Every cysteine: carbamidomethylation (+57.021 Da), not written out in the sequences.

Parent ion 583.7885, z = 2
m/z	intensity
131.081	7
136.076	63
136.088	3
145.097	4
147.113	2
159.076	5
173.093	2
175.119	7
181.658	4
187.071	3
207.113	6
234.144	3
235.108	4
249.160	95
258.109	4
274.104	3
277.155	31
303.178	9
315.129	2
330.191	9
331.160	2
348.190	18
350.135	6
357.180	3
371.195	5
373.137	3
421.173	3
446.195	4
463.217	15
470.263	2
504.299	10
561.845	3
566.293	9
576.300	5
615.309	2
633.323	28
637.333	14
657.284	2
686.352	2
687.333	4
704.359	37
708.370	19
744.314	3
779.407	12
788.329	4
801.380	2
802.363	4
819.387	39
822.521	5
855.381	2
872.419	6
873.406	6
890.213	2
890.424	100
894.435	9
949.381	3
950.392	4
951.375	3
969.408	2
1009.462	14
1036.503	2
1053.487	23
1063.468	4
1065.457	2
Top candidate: LYADAGLDNSK
P(correct): 0.99
Modifications: none
Elemental formula: C50H79N13O19
Calculated mass: 1165.5615 Da
Cleavages seen: 10 of 10
Protein: Putative thiosulfate sulfurtransferase (cysA1, P9WHF9)
Taxon: Mycobacterium tuberculosis
Order taken from the database: none
Identified fragments:
131.081	7	none
136.076	63	Y immonium
136.088	3	none
145.097	4	none
147.113	2	y1
159.076	5	none
173.093	2	none
175.119	7	none
181.658	4	none
187.071	3	internal AD
207.113	6	internal YA-CO
234.144	3	y2
235.108	4	internal YA
249.160	95	a2
258.109	4	internal ADA
274.104	3	none
277.155	31	b2
303.178	9	none
315.129	2	internal ADAG
330.191	9	none
331.160	2	y3-NH3
348.190	18	b3
350.135	6	internal YAD
357.180	3	internal DAGL
371.195	5	none
373.137	3	none
421.173	3	internal YADA
446.195	4	y4-NH3
463.217	15	b4
470.263	2	none
504.299	10	none
561.845	3	none
566.293	9	none
576.300	5	y5
615.309	2	y6-H2O
633.323	28	y6
637.333	14	none
657.284	2	none
686.352	2	b7-H2O
687.333	4	y7-NH3
704.359	37	b7
708.370	19	none
744.314	3	none
779.407	12	none
788.329	4	none
801.380	2	b8-H2O
802.363	4	y8-NH3
819.387	39	b8
822.521	5	none
855.381	2	none
872.419	6	y9-H2O
873.406	6	y9-NH3
890.213	2	none
890.424	100	y9
894.435	9	none
949.381	3	none
950.392	4	none
951.375	3	none
969.408	2	none
1009.462	14	none
1036.503	2	none
1053.487	23	y10
1063.468	4	none
1065.457	2	none
Likely co-fragmented peptide: SADDAAAYVER (2+, m/z 584.27): 159.076 [b2], 175.119 [y1], 274.104 [b3], 566.293 [y4], 637.333 [y5], 708.370 [y6], 779.407 [y7], 894.435 [y8], 1009.462 [y9]

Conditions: Taxonomy: Mycobacterium tuberculosis H37Rv. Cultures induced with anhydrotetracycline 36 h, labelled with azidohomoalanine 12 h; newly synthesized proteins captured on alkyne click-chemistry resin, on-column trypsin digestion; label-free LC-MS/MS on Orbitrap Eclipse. enzyme=trypsin. The experiment used Orbitrap Eclipse as its mass spectrometer.